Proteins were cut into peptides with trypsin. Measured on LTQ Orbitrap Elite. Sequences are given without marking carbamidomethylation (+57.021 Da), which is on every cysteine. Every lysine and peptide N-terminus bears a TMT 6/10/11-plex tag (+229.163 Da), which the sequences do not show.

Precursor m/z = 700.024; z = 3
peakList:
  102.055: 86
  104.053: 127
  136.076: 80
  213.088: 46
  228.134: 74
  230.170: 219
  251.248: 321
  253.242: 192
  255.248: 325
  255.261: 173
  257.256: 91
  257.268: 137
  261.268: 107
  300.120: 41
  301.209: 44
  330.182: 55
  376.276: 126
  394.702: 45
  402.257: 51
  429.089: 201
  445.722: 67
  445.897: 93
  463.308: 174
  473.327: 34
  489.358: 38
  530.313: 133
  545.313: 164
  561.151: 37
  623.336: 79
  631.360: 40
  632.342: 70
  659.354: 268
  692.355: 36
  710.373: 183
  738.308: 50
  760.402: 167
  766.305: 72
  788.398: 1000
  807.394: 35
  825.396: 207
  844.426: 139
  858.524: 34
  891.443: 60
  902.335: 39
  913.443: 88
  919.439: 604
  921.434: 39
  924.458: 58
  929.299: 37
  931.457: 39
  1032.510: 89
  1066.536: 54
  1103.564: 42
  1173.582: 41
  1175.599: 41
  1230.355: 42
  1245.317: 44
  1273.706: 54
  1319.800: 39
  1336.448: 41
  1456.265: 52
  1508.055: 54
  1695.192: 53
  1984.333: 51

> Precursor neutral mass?
Take the m/z, subtract 1.00728, multiply what remains by 3, and you get 2097.050 Da.

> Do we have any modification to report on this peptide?
Nope.

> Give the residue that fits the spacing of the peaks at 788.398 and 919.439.
Taking the difference yields 131.041, in agreement with methionine (M), residue mass 131.040.

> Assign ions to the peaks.
102.055 (immonium E), 104.053 (immonium M), 230.170 (cleaved tag), 301.209 (b1), 376.276 (y1), 402.257 (b2), 463.308 (y2), 530.313 (b3), 623.336 (y3), 631.360 (a4), 659.354 (b4), 692.355 (y4-H2O), 710.373 (y4), 760.402 (a5), 788.398 (b5), 807.394 (y5-H2O), 825.396 (y5), 891.443 (a6), 919.439 (b6), 924.458 (y6), 1032.510 (b7), 1066.536 (y8), 1103.564 (b8)

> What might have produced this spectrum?
ATQEEMLAAVDSCSK (99%)